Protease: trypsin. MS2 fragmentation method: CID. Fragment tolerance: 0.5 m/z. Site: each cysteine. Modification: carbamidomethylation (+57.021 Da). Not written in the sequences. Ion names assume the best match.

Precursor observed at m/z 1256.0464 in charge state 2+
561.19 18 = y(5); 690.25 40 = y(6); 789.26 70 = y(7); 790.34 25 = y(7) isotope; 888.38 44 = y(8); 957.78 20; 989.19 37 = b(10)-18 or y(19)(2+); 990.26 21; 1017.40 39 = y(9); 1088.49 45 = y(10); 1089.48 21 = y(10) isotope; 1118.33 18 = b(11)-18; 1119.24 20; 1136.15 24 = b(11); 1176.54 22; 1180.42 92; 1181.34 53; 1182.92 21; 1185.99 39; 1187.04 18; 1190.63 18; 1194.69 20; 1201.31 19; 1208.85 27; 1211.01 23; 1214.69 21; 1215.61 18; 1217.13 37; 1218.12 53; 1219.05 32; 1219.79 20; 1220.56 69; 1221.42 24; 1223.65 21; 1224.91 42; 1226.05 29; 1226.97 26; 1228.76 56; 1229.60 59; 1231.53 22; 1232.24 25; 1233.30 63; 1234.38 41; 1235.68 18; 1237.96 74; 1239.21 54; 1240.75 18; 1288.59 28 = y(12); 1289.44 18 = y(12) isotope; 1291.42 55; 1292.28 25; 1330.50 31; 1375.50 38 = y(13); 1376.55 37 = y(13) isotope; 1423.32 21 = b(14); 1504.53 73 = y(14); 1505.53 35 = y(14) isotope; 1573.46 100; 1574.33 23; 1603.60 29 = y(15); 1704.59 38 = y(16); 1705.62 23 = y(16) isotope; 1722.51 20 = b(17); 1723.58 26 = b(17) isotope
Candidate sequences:
1. DDSSESDATVESAEAEVVEASEVR | 0.99
Modified residues: none; Elemental formula: C99H159N27O49; Theoretical neutral mass: 2510.0780 Da; Error: +0.1 ppm; Bond coverage: 11 of 23; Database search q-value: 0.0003; Precursor neutral mass: 2510.078 Da; Order not shown by the fragments: D1-A8, A13-E14, A20-R24